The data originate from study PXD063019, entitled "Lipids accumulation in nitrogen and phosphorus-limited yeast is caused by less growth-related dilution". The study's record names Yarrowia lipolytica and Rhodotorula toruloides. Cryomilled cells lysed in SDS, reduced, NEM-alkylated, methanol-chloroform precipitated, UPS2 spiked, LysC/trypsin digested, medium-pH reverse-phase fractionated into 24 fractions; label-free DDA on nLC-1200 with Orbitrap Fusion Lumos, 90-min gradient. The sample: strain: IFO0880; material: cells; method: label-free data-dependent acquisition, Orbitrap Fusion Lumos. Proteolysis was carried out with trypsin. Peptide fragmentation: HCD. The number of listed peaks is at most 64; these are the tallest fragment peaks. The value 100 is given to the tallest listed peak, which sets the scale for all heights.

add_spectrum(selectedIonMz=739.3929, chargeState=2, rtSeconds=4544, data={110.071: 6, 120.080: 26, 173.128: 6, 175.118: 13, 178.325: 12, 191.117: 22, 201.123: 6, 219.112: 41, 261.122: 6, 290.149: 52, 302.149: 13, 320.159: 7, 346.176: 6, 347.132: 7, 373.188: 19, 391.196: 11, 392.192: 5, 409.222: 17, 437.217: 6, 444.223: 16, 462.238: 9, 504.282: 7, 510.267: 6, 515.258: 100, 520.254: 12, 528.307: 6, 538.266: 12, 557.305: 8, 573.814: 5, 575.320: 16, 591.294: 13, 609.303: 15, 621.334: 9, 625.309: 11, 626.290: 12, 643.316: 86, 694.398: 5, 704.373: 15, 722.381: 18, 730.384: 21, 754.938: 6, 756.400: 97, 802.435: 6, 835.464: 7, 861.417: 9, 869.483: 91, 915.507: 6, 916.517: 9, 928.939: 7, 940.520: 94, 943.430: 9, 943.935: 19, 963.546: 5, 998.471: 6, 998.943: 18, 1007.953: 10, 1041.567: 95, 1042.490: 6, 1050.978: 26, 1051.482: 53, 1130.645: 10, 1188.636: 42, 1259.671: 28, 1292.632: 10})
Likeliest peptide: FAAFTALIQPQDR
Chance of being right: 99%
Modified residues: none | Calculated mass: 1476.7725 Da | Matched intensity: 73% | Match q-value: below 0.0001 | Order not fixed by the main ion series: F1-A2, P10-Q11
Matched peaks: {"y1+ +R": 175.118, "y4+ +PQD": 515.258, "y5+ +Q": 643.316, "y6+ +I": 756.400, "y7+ +L": 869.483, "y8+ +A": 940.520, "y9+ +T": 1041.567, "y11+ +AF": 1259.671, "b2+ +FA": 219.112, "b3+ +A": 290.149, "b4+ +F": 437.217, "b5+ +T": 538.266, "b6+ +A": 609.303, "b7+ +L": 722.381, "b8+ +I": 835.464, "b11+ +QPQ": 1188.636, "y5-H2O+": 625.309, "y5-NH3+": 626.290, "y11-H2O++": 621.334, "b5-H2O+": 520.254, "b6-H2O+": 591.294, "b7-H2O+": 704.373, "a2+": 191.117, "a4+": 409.222, "a5+": 510.267, "precursor-H2O++": 730.384, "internal AFT-H2O": 302.149, "internal AFT": 320.159, "internal AAFT": 391.196, "F immonium": 120.080}